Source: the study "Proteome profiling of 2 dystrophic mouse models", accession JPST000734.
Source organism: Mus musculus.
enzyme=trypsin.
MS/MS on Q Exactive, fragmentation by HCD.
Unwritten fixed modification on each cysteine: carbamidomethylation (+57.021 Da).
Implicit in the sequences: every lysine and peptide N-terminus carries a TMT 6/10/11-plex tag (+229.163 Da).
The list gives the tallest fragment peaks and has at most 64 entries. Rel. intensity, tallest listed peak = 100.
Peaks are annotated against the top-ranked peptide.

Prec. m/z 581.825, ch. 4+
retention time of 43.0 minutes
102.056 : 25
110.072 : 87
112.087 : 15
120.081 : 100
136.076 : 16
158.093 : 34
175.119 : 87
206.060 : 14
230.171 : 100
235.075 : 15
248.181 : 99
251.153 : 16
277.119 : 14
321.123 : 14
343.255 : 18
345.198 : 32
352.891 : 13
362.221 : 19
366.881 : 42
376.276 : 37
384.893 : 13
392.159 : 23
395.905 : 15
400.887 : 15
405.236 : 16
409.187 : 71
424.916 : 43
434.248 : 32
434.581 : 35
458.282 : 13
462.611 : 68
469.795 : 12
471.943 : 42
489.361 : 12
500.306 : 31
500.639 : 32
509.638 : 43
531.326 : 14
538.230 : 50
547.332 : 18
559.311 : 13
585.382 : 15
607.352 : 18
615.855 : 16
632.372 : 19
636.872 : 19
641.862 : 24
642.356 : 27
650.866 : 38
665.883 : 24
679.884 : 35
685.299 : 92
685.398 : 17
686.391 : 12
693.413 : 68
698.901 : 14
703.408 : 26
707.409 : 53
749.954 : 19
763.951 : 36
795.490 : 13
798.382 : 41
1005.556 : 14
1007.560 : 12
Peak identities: 102.06 is Imm-E; 112.09 is Imm-R-NH3; 120.08 is Imm-F; 158.09 is y1-NH3; 175.12 is y1; 230.17 is whole tag; 235.08 is internal AM[+31.9898]; 251.15 is b2²⁺; 277.12 is internal FE; 321.12 is y2-NH3; 345.20 is b1; 362.22 is b5³⁺; 392.16 is y3-NH3; 405.24 is b6³⁺; 409.19 is y3; 434.25 is b7³⁺; 434.58 is b7³⁺ iso1; 469.80 is b4-NH3²⁺; 471.94 is b8³⁺; 509.64 is b9³⁺; 538.23 is y4; 547.33 is b10³⁺; 607.35 is b6²⁺; 641.86 is b7-H2O²⁺; 642.36 is b7-NH3²⁺; 650.87 is b7²⁺; 685.30 is y5; 698.90 is b8-NH3²⁺; 707.41 is b8²⁺; 763.95 is b9²⁺; 798.38 is y6
Proposed peptide: DRPKEESLLLFEAM[+31.9898]R, 85% or other, 15%
Modifications: dioxidation on M14; Monoisotopic mass: 2323.2612 Da; Share of listed intensity explained: 56%; Cleavages seen: 11 of 14; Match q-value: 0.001; Protein: Glutamine--tRNA ligase (Qars1, Q8BML9); Position in protein: 377-391; Neutral mass: 2323.271 Da; Residues the ladder does not order: P3-E5, A13-M14